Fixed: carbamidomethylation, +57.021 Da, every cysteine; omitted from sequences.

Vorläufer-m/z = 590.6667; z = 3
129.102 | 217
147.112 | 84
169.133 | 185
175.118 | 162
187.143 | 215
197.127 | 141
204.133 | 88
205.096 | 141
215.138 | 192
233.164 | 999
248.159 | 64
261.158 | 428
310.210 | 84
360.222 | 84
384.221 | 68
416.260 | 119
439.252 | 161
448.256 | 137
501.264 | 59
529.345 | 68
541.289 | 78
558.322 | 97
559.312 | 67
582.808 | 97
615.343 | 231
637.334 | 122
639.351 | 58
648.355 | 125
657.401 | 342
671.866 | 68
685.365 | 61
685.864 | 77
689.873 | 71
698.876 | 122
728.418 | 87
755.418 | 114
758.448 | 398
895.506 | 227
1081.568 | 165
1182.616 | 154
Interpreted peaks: 175.118 (y1 +R), 416.260 (y4 +GAI), 529.345 (y5 +L), 657.401 (y7 +GA), 758.448 (y8 +T), 895.506 (y9 +H), 448.256 (y9++), 1081.568 (y11 +GE), 541.289 (y11++), 1182.616 (y12 +T), 648.355 (y13++ +L), 698.876 (y14++ +T), 755.418 (y15++ +L), 261.158 (b2 +FL), 439.252 (y9-H2O++), 582.808 (y12-H2O++), 639.351 (y13-H2O++), 689.873 (y14-H2O++), 233.164 (a2), 187.143 (int(LT-CO)), 197.127 (int(LT-H2O)), 215.138 (int(LT))
Best candidate: FLLTLTGEHTGALGAIR, 99%
Modified residues: none | Theoretical neutral mass: 1768.9836 Da | Error: -3.0 ppm | Intensity explained: 71% | Backbone bonds with an ion: 11 of 16 | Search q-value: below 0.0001 | Protein match: Agmatinase 1 (speB, A0A0K2GIH9) | Protein positions: 111-127 | Precursor neutral mass: 1768.978 Da | Residues the ladder does not order: F1-L2, G7-E8, G11-A12, G14-I16
Another precursor seems to contribute: SGIKDPNRPIGSFLFLGPTGVGK [z=4] - 147.112 (y1), 204.133 (y2), 360.222 (y4), 501.264 (b5), 558.322 (y6), 615.343 (y7)

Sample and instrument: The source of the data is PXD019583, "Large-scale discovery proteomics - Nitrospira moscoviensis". Species: Nitrospira moscoviensis. Conditions of this sample: run type: fraction series; strain: M-1; genome: NZ_CP011801.1; material: cells; medium: NOB mineral salts medium with nitrite; setting: membrane bioreactor, steady state; extract: soluble protein fraction, high pH reversed-phase fractionated; fraction: high pH fraction 8. Enzymatic digestion was performed using trypsin. Instrument of acquisition: Q Exactive.